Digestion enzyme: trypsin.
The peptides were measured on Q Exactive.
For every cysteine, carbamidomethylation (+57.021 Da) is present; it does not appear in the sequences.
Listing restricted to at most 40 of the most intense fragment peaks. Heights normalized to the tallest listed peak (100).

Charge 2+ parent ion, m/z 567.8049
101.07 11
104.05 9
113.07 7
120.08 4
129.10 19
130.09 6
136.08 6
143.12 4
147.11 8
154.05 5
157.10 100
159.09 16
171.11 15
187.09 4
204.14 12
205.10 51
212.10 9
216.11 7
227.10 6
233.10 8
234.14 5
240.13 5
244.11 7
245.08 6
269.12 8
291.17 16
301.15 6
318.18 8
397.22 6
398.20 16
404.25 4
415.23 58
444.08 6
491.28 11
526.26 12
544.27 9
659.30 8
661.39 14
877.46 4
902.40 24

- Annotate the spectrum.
  129.10: y1-18; 130.09: y1-17; 143.12: a2; 147.11: y1; 171.11: b2; 234.14: y2; 240.13: b3-18; 291.17: y3; 404.25: y4; 491.28: y5; 661.39: y7; 877.46: y9

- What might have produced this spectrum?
  LGSSEGLSIGSK (very strong)
Likely co-fragmented peptide: TMGWDEPNGK (2+), giving 204.14: y2; 233.10: b2; 318.18: y3; 415.23: y4; 544.27: y5; 659.30: y6; 902.40: y8